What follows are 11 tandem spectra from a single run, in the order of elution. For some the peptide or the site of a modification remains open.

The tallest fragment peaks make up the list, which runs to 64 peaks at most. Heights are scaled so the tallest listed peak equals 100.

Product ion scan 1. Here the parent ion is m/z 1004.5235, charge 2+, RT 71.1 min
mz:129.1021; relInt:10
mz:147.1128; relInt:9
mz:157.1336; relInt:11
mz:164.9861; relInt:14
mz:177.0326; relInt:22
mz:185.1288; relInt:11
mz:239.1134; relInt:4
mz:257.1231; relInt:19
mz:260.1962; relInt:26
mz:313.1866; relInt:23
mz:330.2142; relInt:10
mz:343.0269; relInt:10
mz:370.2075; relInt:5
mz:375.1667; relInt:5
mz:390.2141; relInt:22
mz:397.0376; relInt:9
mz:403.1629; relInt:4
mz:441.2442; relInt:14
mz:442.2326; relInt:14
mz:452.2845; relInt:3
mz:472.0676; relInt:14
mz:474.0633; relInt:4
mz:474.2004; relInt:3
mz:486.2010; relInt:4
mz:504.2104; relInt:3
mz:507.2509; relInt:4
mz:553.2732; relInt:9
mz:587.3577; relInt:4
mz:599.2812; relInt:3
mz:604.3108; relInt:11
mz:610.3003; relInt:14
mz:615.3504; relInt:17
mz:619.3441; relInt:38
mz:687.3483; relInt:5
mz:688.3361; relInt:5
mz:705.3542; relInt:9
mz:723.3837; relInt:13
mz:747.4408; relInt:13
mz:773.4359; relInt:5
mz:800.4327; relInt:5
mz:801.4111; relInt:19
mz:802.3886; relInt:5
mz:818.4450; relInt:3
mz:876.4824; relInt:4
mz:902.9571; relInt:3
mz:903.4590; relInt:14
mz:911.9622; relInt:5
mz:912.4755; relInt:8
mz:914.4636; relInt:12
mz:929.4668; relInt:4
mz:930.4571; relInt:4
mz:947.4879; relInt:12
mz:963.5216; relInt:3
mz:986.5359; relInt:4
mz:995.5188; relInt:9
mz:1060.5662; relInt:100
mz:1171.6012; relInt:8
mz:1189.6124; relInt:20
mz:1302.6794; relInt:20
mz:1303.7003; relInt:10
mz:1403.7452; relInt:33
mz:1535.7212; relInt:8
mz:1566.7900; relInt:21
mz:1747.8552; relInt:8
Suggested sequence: ALQQYTLEPSEKPFDLK selected as M+1
Conf.: 0.90
Modifications: none | Calculated monoisotopic mass: 2006.0361 Da | Explained intensity: 68% | Protein match: Coatomer subunit gamma-1 (COPG1, Q9Y678) | Location: 561-577 | Stretches of unproven order: A1-L2, P13-D15
Peak identities: 129.1021 = y1-H2O; 147.1128 = y1; 157.1336 = a2; 185.1288 = b2; 257.1231 = internal QQ; 260.1962 = y2; 313.1866 = b3; 370.2075 = internal LQQ; 441.2442 = b4; 442.2326 = internal PSEK; 604.3108 = b5; 619.3441 = y5; 687.3483 = b6-H2O; 688.3361 = b6-NH3; 705.3542 = b6; 747.4408 = y6; 800.4327 = b7-H2O; 801.4111 = b7-NH3; 818.4450 = b7; 876.4824 = y7; 902.9571 = y15-H2O^2; 903.4590 = y15-NH3^2; 911.9622 = y15^2; 929.4668 = b8-H2O; 930.4571 = b8-NH3; 947.4879 = b8; 963.5216 = y8; 995.5188 = precursor-NH3^2; 1060.5662 = y9; 1171.6012 = y10-H2O; 1189.6124 = y10; 1302.6794 = y11; 1403.7452 = y12; 1566.7900 = y13; 1747.8552 = b15

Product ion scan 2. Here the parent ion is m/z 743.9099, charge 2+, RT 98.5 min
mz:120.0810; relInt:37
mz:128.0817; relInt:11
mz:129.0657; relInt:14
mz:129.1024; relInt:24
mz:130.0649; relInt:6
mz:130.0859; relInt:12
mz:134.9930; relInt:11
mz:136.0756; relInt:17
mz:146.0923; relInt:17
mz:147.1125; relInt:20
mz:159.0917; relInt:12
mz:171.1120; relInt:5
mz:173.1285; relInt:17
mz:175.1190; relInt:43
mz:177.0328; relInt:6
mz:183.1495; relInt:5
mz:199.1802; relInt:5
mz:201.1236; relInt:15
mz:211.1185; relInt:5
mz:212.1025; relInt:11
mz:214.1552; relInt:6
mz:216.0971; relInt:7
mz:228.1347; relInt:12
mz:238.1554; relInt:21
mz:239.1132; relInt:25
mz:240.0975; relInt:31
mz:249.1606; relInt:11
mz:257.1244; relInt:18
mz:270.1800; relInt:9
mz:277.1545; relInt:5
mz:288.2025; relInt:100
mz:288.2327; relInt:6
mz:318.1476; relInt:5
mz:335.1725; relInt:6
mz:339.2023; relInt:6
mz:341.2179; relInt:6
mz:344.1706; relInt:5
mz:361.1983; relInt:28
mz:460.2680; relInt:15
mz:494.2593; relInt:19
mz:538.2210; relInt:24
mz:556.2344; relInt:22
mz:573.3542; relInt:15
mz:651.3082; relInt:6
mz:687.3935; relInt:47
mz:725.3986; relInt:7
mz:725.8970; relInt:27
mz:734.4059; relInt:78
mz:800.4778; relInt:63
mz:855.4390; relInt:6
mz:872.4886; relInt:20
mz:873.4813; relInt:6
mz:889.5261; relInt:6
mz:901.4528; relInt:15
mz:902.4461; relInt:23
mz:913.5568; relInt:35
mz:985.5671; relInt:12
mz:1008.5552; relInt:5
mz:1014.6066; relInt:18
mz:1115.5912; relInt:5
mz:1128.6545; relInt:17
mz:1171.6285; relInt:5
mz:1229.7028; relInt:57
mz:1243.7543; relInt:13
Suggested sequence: QQTNTLLNLVWR selected as M+1
Conf.: 0.90
Modifications: none | Calculated monoisotopic mass: 1484.8100 Da | Explained intensity: 48% | Protein match: Ubiquitin-protein ligase E3C (UBE3C, Q15386) | Location: 403-414 | Stretches of unproven order: none
Peak identities: 159.0917 = imm(W); 175.1190 = y1; 216.0971 = internal TN; 228.1347 = internal LN; 239.1132 = b2-H2O; 240.0975 = b2-NH3; 257.1244 = b2; 341.2179 = internal LLN; 344.1706 = y2-NH3; 361.1983 = y2; 460.2680 = y3; 556.2344 = b5-NH3; 573.3542 = y4; 687.3935 = y5; 734.4059 = precursor-H2O^2; 800.4778 = y6; 913.5568 = y7; 1008.5552 = b9-H2O; 1014.6066 = y8; 1128.6545 = y9; 1229.7028 = y10

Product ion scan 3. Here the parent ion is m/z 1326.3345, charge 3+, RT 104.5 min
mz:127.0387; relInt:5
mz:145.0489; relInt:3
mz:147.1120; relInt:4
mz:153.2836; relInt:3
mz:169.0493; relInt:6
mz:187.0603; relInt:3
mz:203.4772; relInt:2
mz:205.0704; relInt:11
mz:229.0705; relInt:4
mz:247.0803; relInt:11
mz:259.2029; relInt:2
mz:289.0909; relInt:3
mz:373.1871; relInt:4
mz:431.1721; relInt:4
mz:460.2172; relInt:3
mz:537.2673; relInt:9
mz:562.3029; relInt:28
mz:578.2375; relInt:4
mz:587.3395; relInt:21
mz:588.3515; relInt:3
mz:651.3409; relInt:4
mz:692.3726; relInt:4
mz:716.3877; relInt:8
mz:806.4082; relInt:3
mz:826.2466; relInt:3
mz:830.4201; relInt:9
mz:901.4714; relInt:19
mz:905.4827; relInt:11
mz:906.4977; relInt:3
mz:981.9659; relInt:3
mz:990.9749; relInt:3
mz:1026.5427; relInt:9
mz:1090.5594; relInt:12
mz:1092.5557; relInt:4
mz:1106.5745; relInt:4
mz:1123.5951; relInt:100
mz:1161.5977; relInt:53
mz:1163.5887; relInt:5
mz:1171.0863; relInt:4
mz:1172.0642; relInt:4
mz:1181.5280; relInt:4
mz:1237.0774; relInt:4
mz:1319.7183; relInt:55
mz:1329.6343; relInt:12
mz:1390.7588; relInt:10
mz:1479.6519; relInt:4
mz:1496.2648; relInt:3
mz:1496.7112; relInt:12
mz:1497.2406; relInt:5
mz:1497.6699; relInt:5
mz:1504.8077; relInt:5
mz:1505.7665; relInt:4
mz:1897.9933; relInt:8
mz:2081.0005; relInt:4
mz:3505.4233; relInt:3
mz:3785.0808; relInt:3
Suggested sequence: PLHSSGINVNAAPFQSMQTVFNMNAPVPPVNEPETLK selected as M+1
Conf.: 0.55
Competing matches: PLHSSGINVNAAPFQSMQTVFN[+0.9840]MNAPVPPVNEPETLK, 0.10; PLHSSGINVNAAPFQ[+0.9840]SMQTVFNMNAPVPPVNEPETLK, 0.10; PLHSSGINVNAAPFQSMQ[+0.9840]TVFNMNAPVPPVNEPETLK, 0.10; other, 0.15
Protein match: Caprin-1 (CAPRIN1, Q14444) | Location: 500-536
Peak identities under the best match: 147.1120 = y1; 373.1871 = internal PFQ; 431.1721 = internal NMNA; 460.2172 = internal PFQS; 537.2673 = b11-NH3^2; 562.3029 = y10^2; 587.3395 = y5; 692.3726 = b7; 716.3877 = y6; 806.4082 = b8; 830.4201 = y7; 905.4827 = b9; 981.9659 = b19-H2O^2; 990.9749 = b19^2; 1026.5427 = y9; 1090.5594 = b11; 1106.5745 = y10-NH3; 1123.5951 = y10; 1161.5977 = b12; 1171.0863 = b22^2; 1319.7183 = y12; 1390.7588 = y13; 1504.8077 = y14

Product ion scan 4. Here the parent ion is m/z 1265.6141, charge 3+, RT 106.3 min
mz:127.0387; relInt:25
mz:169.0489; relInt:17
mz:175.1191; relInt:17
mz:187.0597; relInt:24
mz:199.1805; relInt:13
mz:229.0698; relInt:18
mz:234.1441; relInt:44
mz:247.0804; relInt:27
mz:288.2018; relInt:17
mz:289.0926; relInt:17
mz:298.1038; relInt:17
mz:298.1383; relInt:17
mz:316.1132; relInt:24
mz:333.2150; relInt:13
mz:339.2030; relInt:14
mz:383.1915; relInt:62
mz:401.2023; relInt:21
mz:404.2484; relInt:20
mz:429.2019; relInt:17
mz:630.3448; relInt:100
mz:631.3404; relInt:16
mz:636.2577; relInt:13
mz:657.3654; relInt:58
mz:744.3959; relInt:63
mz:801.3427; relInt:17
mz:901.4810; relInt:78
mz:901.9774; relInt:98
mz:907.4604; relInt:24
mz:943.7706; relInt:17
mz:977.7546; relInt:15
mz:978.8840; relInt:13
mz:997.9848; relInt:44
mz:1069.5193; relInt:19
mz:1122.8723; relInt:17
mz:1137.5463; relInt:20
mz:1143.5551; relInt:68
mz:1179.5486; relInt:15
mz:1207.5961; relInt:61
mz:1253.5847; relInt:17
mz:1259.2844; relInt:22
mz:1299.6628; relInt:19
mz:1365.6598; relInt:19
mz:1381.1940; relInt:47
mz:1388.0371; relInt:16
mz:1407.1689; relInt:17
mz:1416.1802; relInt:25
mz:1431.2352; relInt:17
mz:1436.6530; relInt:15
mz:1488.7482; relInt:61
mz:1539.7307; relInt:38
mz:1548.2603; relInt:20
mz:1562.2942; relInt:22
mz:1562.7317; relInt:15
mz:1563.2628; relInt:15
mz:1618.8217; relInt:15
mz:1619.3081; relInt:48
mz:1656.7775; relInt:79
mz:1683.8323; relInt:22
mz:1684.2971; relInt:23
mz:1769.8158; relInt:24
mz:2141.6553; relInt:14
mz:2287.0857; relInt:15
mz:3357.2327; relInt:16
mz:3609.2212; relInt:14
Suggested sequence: EEGIENFDVYAIKPGHPLQPDFFLDEYPEAVSK selected as M+1
Conf.: 0.90
Modifications: none | Calculated monoisotopic mass: 3792.8199 Da | Explained intensity: 36% | Protein match: Hydroxysteroid dehydrogenase-like protein 2 (HSDL2, Q6YN16) | Location: 251-283 | Stretches of unproven order: E1-G3, E5-V9, A11-I12, P14-H16, P17-Q19, P20-Y27, P28-E29, S32-K33
Peak identities: 234.1441 = y2; 298.1038 = b3-H2O; 298.1383 = internal PEA; 316.1132 = b3; 333.2150 = y3; 339.2030 = internal PLQ; 401.2023 = a4; 404.2484 = y4; 429.2019 = b4; 630.3448 = y6; 801.3427 = b7-H2O; 997.9848 = y17^2; 1069.5193 = b19^2; 1143.5551 = y20^2; 1207.5961 = y21^2; 1259.2844 = precursor-H2O^3; 1299.6628 = y23^2; 1381.1940 = y24^2; 1656.7775 = y14

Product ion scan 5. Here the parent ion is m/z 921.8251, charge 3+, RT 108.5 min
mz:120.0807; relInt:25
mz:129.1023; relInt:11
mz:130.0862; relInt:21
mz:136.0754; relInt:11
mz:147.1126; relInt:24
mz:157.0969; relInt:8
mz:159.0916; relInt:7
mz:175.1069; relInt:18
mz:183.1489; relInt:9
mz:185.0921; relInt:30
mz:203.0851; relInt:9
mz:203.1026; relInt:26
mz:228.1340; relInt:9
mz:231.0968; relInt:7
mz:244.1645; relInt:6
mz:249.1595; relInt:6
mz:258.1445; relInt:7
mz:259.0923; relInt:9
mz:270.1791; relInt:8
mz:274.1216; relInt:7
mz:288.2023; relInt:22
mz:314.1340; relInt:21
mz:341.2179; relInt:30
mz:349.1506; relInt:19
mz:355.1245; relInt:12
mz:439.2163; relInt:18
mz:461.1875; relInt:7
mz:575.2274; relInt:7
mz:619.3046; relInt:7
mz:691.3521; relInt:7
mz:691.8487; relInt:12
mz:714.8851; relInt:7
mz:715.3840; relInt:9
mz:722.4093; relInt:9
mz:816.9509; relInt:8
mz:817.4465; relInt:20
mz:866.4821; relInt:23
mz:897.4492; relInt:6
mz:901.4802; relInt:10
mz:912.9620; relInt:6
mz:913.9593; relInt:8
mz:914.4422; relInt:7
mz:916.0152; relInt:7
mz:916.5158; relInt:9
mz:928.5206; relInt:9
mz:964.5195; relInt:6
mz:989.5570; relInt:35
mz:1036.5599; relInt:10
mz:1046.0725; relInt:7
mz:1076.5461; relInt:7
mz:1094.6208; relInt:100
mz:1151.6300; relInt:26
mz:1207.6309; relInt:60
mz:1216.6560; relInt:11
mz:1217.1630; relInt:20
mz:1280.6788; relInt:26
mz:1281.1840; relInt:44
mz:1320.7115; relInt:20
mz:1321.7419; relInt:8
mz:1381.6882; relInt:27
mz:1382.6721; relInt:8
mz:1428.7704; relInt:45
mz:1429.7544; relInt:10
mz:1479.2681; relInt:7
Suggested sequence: TTEENPIFVVSREPLNTIGLIYEK selected as M+1
Conf.: 0.90
Modifications: none | Calculated monoisotopic mass: 2761.4538 Da | Explained intensity: 60% | Protein match: Serine/threonine-protein kinase TBK1 (TBK1, Q9UHD2) | Location: 373-396 | Stretches of unproven order: P6-I7, S11-N16, T17-I18, G19-I21, Y22-E23
Peak identities: 120.0807 = imm(F); 129.1023 = y1-H2O; 130.0862 = y1-NH3; 136.0754 = imm(Y); 147.1126 = y1; 175.1069 = a2; 185.0921 = b2-H2O; 203.1026 = b2; 228.1340 = internal LN; 231.0968 = internal TE; 258.1445 = y2-H2O; 259.0923 = internal EE; 314.1340 = b3-H2O; 439.2163 = y3; 461.1875 = b4; 575.2274 = b5; 722.4093 = y6; 816.9509 = y14^2; 817.4465 = y14^2 iso1; 866.4821 = y15^2; 913.9593 = b16^2; 916.0152 = y16^2; 916.5158 = y16^2 iso1; 989.5570 = y17^2; 1094.6208 = y19^2; 1151.6300 = y20^2; 1207.6309 = y21-NH3^2; 1280.6788 = y22^2; 1281.1840 = y22^2 iso1

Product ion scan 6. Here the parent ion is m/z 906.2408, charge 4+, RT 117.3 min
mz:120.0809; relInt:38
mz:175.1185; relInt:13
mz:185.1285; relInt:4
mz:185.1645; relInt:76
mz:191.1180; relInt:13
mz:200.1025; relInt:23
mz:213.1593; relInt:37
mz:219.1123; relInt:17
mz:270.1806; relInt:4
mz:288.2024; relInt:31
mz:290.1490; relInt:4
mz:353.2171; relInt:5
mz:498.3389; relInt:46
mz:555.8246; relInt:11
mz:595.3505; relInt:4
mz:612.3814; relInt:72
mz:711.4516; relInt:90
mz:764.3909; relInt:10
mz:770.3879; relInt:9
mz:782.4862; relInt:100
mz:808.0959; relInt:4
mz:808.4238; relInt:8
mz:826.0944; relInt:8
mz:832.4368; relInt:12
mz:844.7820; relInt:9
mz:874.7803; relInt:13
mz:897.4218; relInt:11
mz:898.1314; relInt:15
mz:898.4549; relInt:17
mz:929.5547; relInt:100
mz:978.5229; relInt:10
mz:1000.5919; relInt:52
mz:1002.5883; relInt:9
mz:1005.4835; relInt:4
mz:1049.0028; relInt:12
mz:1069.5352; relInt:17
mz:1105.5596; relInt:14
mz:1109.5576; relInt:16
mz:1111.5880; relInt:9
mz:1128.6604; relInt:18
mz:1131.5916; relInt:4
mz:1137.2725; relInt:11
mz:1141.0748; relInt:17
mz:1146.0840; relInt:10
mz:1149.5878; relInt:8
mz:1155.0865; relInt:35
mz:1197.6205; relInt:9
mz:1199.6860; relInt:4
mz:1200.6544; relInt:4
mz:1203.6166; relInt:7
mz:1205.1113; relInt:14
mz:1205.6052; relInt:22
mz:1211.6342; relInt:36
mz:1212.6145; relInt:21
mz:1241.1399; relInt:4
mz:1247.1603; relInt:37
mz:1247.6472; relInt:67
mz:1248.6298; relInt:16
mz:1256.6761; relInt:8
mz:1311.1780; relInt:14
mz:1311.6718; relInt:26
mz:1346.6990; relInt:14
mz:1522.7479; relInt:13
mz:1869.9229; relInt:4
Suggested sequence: VIGTLEEVHMPQNGINHPGITALAQAFAVNPLLR selected as M+1
Conf.: 0.90
Modifications: none | Calculated monoisotopic mass: 3619.9297 Da | Explained intensity: 69% | Protein match: Ran GTPase-activating protein 1 (RANGAP1, P46060) | Location: 206-239 | Stretches of unproven order: V1-I2, T4-H9, P11-H17, P18-A22, P31-L32
Peak identities: 120.0809 = imm(F); 175.1185 = y1; 185.1285 = internal AL; 185.1645 = a2; 191.1180 = internal AF-CO; 200.1025 = internal AQ; 213.1593 = b2; 219.1123 = internal AF; 270.1806 = b3; 288.2024 = y2; 290.1490 = internal AFA; 353.2171 = b4-H2O; 498.3389 = y4; 612.3814 = y5; 711.4516 = y6; 770.3879 = b22^3; 782.4862 = y7; 808.0959 = b23^3; 808.4238 = b23^3 iso1; 898.1314 = b26^3; 929.5547 = y8; 978.5229 = b9; 1000.5919 = y9; 1109.5576 = b10; 1128.6604 = y10; 1146.0840 = b22-H2O^2; 1155.0865 = b22^2; 1199.6860 = y11; 1211.6342 = b23^2; 1311.1780 = b25^2; 1311.6718 = b25^2 iso1; 1346.6990 = b26^2; 1869.9229 = b17

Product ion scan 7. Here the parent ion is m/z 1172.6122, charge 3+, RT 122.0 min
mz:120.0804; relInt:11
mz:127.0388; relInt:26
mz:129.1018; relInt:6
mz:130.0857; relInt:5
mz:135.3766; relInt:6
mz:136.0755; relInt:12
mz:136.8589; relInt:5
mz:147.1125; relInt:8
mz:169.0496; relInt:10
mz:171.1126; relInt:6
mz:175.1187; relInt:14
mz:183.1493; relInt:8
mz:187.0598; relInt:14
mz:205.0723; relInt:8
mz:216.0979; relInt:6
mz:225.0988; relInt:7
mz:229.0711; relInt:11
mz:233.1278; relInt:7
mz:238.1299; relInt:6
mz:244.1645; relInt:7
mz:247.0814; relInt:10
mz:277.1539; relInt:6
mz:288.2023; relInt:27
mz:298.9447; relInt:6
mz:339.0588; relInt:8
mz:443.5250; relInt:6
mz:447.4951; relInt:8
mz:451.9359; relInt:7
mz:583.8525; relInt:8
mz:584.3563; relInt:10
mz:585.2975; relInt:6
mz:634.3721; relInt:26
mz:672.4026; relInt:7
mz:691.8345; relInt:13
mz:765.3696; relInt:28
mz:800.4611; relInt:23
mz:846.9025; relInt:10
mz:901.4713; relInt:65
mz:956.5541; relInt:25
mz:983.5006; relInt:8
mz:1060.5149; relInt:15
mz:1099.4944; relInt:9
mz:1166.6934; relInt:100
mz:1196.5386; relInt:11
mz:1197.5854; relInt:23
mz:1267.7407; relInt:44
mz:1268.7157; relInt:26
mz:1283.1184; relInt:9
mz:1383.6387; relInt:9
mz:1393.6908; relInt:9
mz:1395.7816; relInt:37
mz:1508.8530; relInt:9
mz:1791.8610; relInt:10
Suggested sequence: VAAHFGATDLDVANFYVSQLQTPIGVQAEALLR selected as M+1
Conf.: 0.75
Competing matches: VAAHFGATDLDVANFYVSQ[+0.9840]LQTPIGVQAEALLR, 0.10
Protein match: Gem-associated protein 7 (GEMIN7, Q9H840) | Location: 88-120
Peak identities under the best match: 120.0804 = imm(F); 136.0755 = imm(Y); 171.1126 = b2; 175.1187 = y1; 216.0979 = internal SQ; 288.2023 = y2; 583.8525 = y11^2; 584.3563 = y11^2 iso1; 634.3721 = y12^2; 672.4026 = y6; 691.8345 = b14^2; 765.3696 = b15^2; 800.4611 = y7; 846.9025 = b16^2; 956.5541 = y9; 983.5006 = b10; 1060.5149 = b20^2; 1166.6934 = y11; 1197.5854 = b12; 1267.7407 = y12; 1395.7816 = y13; 1508.8530 = y14; 1791.8610 = b17

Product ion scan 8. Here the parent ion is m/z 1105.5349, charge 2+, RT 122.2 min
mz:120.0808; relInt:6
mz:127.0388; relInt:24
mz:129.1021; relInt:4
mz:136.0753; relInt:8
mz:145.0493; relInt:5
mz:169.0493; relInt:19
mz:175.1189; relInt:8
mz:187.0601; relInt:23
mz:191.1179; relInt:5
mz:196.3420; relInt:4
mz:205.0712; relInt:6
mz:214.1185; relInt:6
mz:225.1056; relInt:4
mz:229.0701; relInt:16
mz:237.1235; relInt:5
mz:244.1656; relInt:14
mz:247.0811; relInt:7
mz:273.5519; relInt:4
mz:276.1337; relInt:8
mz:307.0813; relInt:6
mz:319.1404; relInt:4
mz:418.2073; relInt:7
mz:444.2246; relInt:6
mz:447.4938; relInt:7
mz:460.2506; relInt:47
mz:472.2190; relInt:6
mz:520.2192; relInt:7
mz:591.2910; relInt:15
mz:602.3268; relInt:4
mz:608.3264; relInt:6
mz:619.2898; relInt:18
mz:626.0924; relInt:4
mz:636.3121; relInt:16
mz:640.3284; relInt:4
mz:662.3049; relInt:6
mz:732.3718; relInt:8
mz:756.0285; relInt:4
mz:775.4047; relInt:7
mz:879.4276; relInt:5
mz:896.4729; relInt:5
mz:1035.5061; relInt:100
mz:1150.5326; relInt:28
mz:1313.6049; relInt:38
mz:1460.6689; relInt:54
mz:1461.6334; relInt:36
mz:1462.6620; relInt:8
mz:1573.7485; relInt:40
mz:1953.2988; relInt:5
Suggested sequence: AFGFNVLFYDPYLSDGVER selected as M+1
Conf.: 0.90
Modifications: none | Calculated monoisotopic mass: 2208.0528 Da | Explained intensity: 63% | Protein match: C-terminal-binding protein 1 (CTBP1, Q13363) | Location: 195-213 | Stretches of unproven order: A1-G3, F4-V6, P11-L13, S14-D15, G16-E18
Peak identities: 120.0808 = imm(F); 136.0753 = imm(Y); 175.1189 = y1; 191.1179 = a2; 214.1185 = internal NV; 276.1337 = b3; 319.1404 = internal GFN; 418.2073 = internal GFNV; 460.2506 = y4; 520.2192 = b5-NH3; 619.2898 = b6-NH3; 636.3121 = b6; 662.3049 = y6; 732.3718 = b7-NH3; 879.4276 = b8-NH3; 896.4729 = b8; 1035.5061 = y9; 1150.5326 = y10; 1313.6049 = y11; 1460.6689 = y12; 1573.7485 = y13

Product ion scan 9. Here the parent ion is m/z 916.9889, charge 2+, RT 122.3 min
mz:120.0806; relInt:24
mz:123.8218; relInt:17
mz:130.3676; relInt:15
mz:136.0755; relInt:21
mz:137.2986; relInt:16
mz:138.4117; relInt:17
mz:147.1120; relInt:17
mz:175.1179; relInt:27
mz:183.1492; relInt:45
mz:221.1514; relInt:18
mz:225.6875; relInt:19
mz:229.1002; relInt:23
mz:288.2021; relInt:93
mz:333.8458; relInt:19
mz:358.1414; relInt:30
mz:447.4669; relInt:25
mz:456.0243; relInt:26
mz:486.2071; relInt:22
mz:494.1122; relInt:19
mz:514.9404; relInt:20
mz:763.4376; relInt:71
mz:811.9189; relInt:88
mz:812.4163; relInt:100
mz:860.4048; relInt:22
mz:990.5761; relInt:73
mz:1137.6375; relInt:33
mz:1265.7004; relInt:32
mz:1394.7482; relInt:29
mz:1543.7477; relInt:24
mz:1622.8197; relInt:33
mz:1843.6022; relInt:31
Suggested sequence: PLPMEQFQVIQSFLR
Conf.: 0.99
Modifications: none | Calculated monoisotopic mass: 1831.9655 Da | Explained intensity: 67% | Protein match: Paladin (PALD1, Q9ULE6) | Location: 349-363 | Stretches of unproven order: P1-L2, P3-M4, Q8-V9, I10-F13
Peak identities: 120.0806 = imm(F); 175.1179 = y1; 183.1492 = a2; 229.1002 = internal PM; 288.2021 = y2; 358.1414 = internal PME; 763.4376 = y6; 811.9189 = y13^2; 812.4163 = y13^2 iso1; 990.5761 = y8; 1137.6375 = y9; 1265.7004 = y10; 1394.7482 = y11; 1622.8197 = y13

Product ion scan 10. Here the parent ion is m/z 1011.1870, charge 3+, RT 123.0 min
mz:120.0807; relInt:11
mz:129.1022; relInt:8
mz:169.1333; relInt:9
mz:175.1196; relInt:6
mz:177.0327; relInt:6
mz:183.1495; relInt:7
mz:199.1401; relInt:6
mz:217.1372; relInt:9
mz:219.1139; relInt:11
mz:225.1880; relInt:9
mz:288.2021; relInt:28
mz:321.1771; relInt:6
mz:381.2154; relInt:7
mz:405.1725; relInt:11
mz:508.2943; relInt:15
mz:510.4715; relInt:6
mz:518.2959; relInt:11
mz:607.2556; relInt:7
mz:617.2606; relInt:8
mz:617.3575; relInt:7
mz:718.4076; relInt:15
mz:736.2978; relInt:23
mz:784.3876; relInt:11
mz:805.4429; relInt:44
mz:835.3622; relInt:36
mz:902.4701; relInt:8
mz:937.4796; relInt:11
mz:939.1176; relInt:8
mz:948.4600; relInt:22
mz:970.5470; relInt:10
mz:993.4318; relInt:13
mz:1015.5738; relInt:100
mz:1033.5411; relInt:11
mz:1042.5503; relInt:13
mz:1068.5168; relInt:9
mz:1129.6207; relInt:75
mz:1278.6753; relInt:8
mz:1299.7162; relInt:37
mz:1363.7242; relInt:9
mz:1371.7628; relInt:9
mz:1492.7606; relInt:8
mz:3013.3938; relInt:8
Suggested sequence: AFADAMEVIPSTLAENAGLNPISTVTELR selected as M+1
Conf.: 0.50
Competing matches: AFADAMEVIPSTLAEN[+0.9840]AGLNPISTVTELR, 0.40
Protein match: T-complex protein 1 subunit delta (CCT4, P50991) | Location: 453-481
Peak identities under the best match: 120.0807 = imm(F); 175.1196 = y1; 219.1139 = b2; 288.2021 = y2; 405.1725 = b4; 508.2943 = y9^2; 518.2959 = y4; 607.2556 = b6; 617.3575 = y5; 718.4076 = y6; 736.2978 = b7; 805.4429 = y7; 835.3622 = b8; 948.4600 = b9; 1015.5738 = y9; 1033.5411 = y20-NH3^2; 1129.6207 = y10; 1299.7162 = y12

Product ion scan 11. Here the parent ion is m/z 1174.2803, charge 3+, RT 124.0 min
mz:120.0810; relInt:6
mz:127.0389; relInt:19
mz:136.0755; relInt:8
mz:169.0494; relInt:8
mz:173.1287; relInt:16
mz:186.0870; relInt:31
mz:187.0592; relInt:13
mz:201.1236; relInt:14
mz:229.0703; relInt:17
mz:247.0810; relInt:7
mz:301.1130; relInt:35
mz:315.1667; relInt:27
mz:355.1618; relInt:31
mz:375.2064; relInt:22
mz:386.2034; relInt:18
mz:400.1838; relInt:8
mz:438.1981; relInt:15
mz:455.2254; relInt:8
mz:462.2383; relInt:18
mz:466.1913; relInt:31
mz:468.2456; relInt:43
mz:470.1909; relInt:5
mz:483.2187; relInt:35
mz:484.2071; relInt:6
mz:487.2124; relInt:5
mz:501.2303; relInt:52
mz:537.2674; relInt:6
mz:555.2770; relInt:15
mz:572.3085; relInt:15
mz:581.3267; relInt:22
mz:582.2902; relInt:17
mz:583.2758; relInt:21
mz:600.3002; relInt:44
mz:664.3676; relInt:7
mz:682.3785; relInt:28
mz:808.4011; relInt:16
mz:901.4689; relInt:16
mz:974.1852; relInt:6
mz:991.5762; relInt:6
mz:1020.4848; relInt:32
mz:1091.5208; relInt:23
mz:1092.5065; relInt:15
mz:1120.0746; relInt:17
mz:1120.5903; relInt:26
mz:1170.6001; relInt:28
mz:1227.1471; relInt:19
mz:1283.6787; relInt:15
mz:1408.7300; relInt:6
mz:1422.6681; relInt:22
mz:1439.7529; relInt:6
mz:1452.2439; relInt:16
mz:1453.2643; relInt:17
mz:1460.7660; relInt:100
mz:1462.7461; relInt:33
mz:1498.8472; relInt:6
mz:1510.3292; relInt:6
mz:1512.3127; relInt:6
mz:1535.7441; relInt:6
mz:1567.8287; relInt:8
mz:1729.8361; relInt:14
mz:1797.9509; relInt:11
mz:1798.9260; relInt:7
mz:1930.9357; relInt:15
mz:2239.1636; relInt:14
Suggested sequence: SLNADVPEQLITPLVSLGHISMLAPDQFASPMK selected as M+1
Conf.: 0.90
Modifications: none | Calculated monoisotopic mass: 3518.8153 Da | Explained intensity: 69% | Protein match: Sister chromatid cohesion protein PDS5 homolog A (PDS5A, Q29RF7) | Location: 764-796 | Stretches of unproven order: S1-L2, P7-Q9, P13-L17, G18-H19, S21-L23, P25-D26, Q27-A29, P31-K33
Peak identities: 120.0810 = imm(F); 173.1287 = a2; 186.0870 = internal NA; 201.1236 = b2; 301.1130 = internal NAD; 315.1667 = b3; 355.1618 = internal PEQ; 375.2064 = y3; 386.2034 = b4; 400.1838 = internal NADV; 462.2383 = y4; 468.2456 = internal PEQL; 483.2187 = b5-H2O; 484.2071 = b5-NH3; 501.2303 = b5; 581.3267 = internal PEQLI; 582.2902 = b6-H2O; 583.2758 = b6-NH3; 600.3002 = b6; 682.3785 = internal PEQLIT; 808.4011 = y7; 1020.4848 = y9; 1091.5208 = y10; 1120.0746 = y21^2; 1170.6001 = y22^2; 1227.1471 = y23^2; 1283.6787 = y24^2; 1422.6681 = y13; 1452.2439 = y27-NH3^2; 1460.7660 = y27^2; 1535.7441 = y14; 1567.8287 = y29^2; 1729.8361 = y16; 2239.1636 = y21

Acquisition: The sample is from Homo sapiens. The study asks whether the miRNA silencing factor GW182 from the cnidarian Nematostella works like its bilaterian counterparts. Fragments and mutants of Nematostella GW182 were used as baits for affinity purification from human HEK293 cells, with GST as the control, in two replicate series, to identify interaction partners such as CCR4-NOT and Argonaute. Experimental condition: strain: HEK293; material: cells; method: affinity purification LC-MS/MS, Q Exactive. Proteolysis was carried out with trypsin. Which fragmentation method? HCD.